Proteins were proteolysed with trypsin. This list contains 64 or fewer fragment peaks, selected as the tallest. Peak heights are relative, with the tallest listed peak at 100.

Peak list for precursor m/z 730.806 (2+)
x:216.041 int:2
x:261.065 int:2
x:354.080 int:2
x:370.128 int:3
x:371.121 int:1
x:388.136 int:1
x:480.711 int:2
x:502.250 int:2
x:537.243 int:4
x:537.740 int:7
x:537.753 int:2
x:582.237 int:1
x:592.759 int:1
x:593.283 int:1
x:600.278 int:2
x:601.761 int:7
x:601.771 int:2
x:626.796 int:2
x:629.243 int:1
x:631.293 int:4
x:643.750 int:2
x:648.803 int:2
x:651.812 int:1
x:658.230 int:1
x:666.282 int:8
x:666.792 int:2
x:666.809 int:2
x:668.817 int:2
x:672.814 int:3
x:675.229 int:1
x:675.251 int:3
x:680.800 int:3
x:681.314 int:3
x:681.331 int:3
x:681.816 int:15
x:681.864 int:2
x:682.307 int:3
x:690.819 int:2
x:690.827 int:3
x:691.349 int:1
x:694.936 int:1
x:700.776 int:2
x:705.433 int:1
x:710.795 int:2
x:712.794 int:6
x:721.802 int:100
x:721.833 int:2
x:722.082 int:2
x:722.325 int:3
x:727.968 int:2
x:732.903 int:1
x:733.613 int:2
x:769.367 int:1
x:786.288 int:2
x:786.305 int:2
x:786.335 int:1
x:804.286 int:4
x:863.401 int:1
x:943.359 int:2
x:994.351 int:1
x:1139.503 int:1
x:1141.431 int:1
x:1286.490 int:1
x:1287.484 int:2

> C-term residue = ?
Arginine, symbol R.

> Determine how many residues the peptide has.
10 residues long.

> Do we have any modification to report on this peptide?
Yes, specifically phosphorylation on Y7.

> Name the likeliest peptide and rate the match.
EEELREY(+79.97)QER
Reliability: near certain

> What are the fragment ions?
{"y4": 675.25, "y5": 804.29, "y7++": 537.24, "y8++": 601.76, "y9++": 666.28, "b3": 388.14, "b9": 1286.49, "b9++": 643.75, "y4-NH3": 658.23, "y5-H2O": 786.29, "y6-NH3": 943.36, "y8-H2O++": 592.76, "b3-H2O": 370.13, "precursor-H3PO4++": 681.82, "precursor-H2O++": 721.80, "imm Y(ph)": 216.04, "b9 isotope": 1287.48}